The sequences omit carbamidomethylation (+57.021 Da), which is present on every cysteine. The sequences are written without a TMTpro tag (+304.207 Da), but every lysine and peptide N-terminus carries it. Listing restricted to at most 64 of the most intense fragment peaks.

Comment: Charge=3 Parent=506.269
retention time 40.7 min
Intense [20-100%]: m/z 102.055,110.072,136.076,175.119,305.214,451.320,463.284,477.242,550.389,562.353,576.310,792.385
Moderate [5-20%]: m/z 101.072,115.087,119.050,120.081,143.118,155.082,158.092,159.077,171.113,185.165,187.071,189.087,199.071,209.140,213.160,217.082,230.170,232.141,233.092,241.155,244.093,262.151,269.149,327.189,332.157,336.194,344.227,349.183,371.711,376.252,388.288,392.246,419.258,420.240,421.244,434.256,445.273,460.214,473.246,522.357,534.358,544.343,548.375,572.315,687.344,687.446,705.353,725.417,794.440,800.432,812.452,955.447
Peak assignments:
m/z 175.119: y1
m/z 262.151: y2
m/z 349.183: y3
m/z 477.242: y4
m/z 576.310: y5
m/z 705.353: y6
m/z 792.385: y7
m/z 955.447: y8
m/z 376.252: b1
m/z 463.284: b2
m/z 562.353: b3
m/z 725.417: b4
m/z 812.452: b5
m/z 158.092: y1-NH3
m/z 332.157: y3-NH3
m/z 460.214: y4-NH3
m/z 687.344: y6-H2O
m/z 445.273: b2-H2O
m/z 544.343: b3-H2O
m/z 794.440: b5-H2O
m/z 534.358: a3
m/z 189.087: int SE-CO
m/z 199.071: int SE-H2O
m/z 217.082: int SE
m/z 101.072: Q immonium
m/z 102.055: E immonium
m/z 136.076: Y immonium
m/z 305.214: cleaved tag
Assignment: ASVYSEVQSSR (near certain)
Modifications: only the fixed ones
Elemental formula: C58[13C]7H106N16[15N]2O23
Cleavages seen: 10 of 10
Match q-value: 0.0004

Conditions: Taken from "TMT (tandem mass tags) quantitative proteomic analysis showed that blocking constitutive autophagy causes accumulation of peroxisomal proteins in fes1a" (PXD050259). Sample organism: Arabidopsis thaliana. Recorded for this sample: material: seedlings; medium: MS solid medium. The peptides come from proteins digested with trypsin. Measured on Q Exactive HF (HCD).